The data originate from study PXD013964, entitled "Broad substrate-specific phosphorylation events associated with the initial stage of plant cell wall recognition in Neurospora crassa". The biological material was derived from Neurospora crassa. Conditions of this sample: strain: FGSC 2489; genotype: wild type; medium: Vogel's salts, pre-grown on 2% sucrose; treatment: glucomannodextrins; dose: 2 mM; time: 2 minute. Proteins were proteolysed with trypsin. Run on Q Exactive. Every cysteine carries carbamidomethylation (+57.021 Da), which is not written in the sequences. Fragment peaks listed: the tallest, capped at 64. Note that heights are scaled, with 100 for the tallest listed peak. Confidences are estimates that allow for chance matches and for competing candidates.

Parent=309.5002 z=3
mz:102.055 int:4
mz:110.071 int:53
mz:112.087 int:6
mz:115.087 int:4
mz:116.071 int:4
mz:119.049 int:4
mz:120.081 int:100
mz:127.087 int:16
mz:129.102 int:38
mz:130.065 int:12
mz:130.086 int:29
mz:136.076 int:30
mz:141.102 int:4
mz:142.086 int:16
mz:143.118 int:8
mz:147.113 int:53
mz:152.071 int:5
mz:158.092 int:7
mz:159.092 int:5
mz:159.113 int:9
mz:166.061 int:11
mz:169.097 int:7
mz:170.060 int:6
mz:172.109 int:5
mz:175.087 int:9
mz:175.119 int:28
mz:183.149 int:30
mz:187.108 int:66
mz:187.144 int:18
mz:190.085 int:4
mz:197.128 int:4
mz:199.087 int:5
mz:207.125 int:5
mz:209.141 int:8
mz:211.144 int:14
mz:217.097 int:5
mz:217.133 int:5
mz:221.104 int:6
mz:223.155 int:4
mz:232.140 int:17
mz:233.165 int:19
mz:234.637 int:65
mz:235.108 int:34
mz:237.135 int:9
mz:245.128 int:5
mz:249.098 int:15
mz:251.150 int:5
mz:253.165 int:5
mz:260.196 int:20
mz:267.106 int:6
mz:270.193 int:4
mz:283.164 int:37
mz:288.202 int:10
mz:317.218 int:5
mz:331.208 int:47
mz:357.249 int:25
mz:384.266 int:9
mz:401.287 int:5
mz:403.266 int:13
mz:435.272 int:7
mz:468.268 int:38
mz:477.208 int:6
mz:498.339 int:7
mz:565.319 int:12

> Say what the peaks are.
* 175.119 = y1
* 232.140 = y2
* 331.208 = y3
* 468.268 = y4
* 234.637 = y4++
* 565.319 = y5
* 283.164 = y5++
* 158.092 = y1-NH3
* 187.108 = a2
* 209.141 = internal HV-CO
* 217.133 = internal FP-CO
* 237.135 = internal HV
* 245.128 = internal FP
* 110.071 = H immonium
* 112.087 = R-NH3 immonium
* 120.081 = F immonium

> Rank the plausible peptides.
* DVFPHVGR (very high, 99%)

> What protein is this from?
NIMA-interacting protein TinC (NCU03125, Q7SFX0), residues 247 to 254.

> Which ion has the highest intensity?
The signal at m/z 120.081 is annotated F immonium: the immonium ion of phenylalanine.

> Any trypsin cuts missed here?
Missed cleavages: none.